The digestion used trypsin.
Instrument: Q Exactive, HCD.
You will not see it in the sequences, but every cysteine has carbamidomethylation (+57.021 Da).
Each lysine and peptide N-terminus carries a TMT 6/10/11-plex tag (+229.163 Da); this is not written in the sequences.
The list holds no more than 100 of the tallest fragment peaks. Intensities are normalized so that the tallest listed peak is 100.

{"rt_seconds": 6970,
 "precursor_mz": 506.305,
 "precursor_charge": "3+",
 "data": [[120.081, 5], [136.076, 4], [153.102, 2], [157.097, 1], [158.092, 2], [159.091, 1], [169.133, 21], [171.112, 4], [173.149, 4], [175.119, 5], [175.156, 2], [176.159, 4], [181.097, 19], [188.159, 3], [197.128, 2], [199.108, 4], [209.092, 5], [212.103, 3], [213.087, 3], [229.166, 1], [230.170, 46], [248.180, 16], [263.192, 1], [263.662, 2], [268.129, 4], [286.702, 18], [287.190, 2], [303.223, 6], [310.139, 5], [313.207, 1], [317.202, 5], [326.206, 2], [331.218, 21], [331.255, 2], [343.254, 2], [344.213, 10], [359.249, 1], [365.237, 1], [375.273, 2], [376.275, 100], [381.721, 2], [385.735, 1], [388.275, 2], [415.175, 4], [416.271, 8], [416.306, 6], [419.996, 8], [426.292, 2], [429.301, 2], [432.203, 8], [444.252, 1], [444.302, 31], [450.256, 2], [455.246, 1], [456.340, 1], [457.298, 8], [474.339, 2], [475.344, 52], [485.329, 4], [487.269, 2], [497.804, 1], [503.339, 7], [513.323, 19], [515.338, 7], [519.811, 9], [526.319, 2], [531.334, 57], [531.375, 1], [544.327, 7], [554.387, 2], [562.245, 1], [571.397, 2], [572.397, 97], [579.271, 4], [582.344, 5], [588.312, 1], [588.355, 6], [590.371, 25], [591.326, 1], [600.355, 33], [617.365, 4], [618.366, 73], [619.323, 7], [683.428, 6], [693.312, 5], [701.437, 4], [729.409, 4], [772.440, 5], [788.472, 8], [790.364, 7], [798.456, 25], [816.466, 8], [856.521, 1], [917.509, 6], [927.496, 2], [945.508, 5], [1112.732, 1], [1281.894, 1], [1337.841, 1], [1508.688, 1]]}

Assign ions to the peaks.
{"internal PV-CO": 169.13, "internal PT-CO": 171.11, "internal PT-H2O": 181.10, "internal PV": 197.13, "internal PT": 199.11, "intact tag": 230.17, "y3 2+": 286.70, "a1": 303.22, "b1": 331.22, "y1-NH3": 359.25, "y1": 376.28, "a2": 416.31, "b2-H2O": 426.29, "b2": 444.30, "y2": 475.34, "a3": 503.34, "b3-H2O": 513.32, "b3": 531.33, "y3-H2O": 554.39, "y3": 572.40, "a4": 590.37, "b4-H2O": 600.36, "b4": 618.37, "y4-H2O": 683.43, "y4": 701.44, "a6": 788.47, "b6-H2O": 798.46, "b6": 816.47, "a7": 917.51, "b7-H2O": 927.50, "b7": 945.51}

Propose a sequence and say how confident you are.
TLSSPTEPVK
Confidence in the match: 0.99
Could also be: nothing close

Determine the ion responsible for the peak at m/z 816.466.
Peak m/z 816.466 -> b6: the first 6 residues (TLSSPT), charge 1+.

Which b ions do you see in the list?
b1, b2, b3, b4, b6 and b7.

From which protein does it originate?
Proteasome subunit beta type-10 (PSMB10, P40306), residues 227 to 236.